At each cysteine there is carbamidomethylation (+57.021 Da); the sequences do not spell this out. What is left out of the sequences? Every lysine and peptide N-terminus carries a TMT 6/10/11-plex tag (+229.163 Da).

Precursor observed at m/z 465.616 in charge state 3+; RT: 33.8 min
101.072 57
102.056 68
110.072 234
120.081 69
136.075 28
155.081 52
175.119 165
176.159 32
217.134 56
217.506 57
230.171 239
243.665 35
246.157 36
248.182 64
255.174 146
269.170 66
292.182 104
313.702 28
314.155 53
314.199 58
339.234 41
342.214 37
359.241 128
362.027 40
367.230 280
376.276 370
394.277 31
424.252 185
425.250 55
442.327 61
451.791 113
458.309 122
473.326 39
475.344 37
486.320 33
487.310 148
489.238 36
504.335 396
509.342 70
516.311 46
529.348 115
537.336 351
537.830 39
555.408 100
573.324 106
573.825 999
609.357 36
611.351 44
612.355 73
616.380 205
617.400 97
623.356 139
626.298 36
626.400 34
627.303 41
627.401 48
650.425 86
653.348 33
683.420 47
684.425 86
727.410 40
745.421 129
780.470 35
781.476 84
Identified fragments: y1+ at 175.119 | y2+ at 246.157 | y3+ at 359.241 | y4+ at 458.309 | y5+ at 529.348 | y6+ at 616.380 | y7+ at 745.421 | b1+ at 367.230 | b2+ at 424.252 | b3+ at 537.336 | b3++ at 269.170 | b4+ at 650.425 | y3-NH3+ at 342.214 | y7-H2O+ at 727.410 | a1+ at 339.234 | a3+ at 509.342 | imm. E at 102.056 | imm. H at 110.072 | tag ion at 230.171
What it could be:
1. HGLLESAVLAR, probability 99%
Modified residues: only the fixed ones | Calculated monoisotopic mass: 1393.8244 Da | Intensity explained: 38% | Backbone bonds with an ion: 10 of 10 | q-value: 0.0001 | Protein match: Spectrin alpha chain, erythrocytic 1 (Spta1, D4A678) | Protein's organism: Rattus norvegicus | Neutral mass: 1393.826 Da

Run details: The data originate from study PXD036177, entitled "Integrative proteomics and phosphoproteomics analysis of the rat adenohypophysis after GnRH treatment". The sample was sourced from Rattus norvegicus. Experimental condition: material: adenohypophysis; multiplexed conditions: negative control and GnRH (gonadorelin) treated. Protease: trypsin. The instrument in this experiment was Q Exactive HF; ions were fragmented by HCD.